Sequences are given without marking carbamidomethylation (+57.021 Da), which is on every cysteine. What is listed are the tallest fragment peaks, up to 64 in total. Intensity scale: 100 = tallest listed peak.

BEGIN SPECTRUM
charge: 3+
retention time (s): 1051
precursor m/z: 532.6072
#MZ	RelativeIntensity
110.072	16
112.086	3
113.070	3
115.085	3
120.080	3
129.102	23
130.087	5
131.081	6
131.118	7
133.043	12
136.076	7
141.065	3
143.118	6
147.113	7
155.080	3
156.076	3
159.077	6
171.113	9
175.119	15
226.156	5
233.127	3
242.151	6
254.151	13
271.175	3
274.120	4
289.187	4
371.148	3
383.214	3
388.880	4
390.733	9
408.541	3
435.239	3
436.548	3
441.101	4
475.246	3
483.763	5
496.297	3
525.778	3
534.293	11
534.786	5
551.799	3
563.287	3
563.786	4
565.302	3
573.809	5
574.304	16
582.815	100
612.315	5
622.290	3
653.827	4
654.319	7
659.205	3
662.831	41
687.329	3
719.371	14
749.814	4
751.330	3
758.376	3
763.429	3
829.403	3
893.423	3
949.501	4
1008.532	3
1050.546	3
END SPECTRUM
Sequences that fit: {"GTLCPTGEQRIHAR": "confident"}
Elemental formula: C65H110N24O21S
Calculated monoisotopic mass: 1594.7998 Da
Precursor error: -0.0 ppm
Intensity explained: 65%
Bonds covered: 9 of 13
Precursor neutral mass: 1594.800 Da
Order taken from the database: G1-T2, G7-E8, Q9-R10, H12-A13
Fragment ions:
mz,ion
110.072,imm(H)
112.086,imm(R-NH3)
131.081,a2
133.043,imm(C(cam))
141.065,b2-H2O
159.077,b2
175.119,y1
254.151,b3-H2O
274.120,LC internal
383.214,y3
390.733,y6 2+
475.246,y8-NH3 2+
483.763,y8 2+
496.297,y4
525.778,y9-NH3 2+
534.293,y9 2+
573.809,y10-H2O 2+
574.304,y10-NH3 2+
582.815,y10 2+
653.827,y11-H2O 2+
654.319,y11-NH3 2+
662.831,y11 2+
719.371,y12 2+
763.429,y6-NH3
949.501,y8-NH3
1050.546,y9-NH3

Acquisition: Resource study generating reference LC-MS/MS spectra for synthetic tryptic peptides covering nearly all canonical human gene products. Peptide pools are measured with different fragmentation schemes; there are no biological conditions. Conditions of this sample: run type: standard. Fragmented by HCD. Material: synthetic peptides.